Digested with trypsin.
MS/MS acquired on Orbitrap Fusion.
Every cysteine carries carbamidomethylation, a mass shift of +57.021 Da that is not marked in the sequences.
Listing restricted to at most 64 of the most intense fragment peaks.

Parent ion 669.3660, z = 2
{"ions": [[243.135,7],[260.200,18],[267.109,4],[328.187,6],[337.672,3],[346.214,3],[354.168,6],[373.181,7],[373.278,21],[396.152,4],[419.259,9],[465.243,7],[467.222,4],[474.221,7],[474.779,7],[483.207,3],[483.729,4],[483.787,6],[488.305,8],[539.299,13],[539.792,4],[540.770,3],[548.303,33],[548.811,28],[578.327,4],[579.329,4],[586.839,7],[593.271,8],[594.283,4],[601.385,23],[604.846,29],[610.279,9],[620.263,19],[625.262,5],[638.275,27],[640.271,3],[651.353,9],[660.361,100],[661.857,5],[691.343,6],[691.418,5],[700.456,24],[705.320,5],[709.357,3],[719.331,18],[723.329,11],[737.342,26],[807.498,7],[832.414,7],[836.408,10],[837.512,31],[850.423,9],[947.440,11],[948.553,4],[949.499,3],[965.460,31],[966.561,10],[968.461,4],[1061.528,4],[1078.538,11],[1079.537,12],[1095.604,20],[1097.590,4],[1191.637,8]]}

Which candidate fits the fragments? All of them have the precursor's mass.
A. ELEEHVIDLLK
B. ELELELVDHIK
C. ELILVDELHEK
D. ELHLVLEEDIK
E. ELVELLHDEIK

Pick A, ELEEHVIDLLK. Series b and y, matched ions: 19 for A, 9 for B, 5 for C, 7 for D and 8 for E.

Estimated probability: 0.99
Ion assignments: b2 at 243.14, y2 at 260.20, int EH at 267.11, int VID at 328.19, b3-H2O at 354.17, y3 at 373.28, int EEH at 396.15, y7^2 at 419.26, int HVID at 465.24, b8-H2O^2 at 474.22, y8-H2O^2 at 474.78, b4-H2O at 483.21, y8^2 at 483.79, y4 at 488.31, y9-H2O^2 at 539.30, y9-NH3^2 at 539.79, y9^2 at 548.30, y5 at 601.39, y10^2 at 604.85, a5 at 610.28, b5-H2O at 620.26, b5 at 638.28, p-H2O^2 at 660.36, y6 at 700.46, b6-H2O at 719.33, b6 at 737.34, b7-H2O at 832.41, y7 at 837.51, b7 at 850.42, b8-H2O at 947.44, y8-H2O at 948.55, b8 at 965.46, y8 at 966.56, b9 at 1078.54, b9 M+1 at 1079.54, y9 at 1095.60, b10 at 1191.64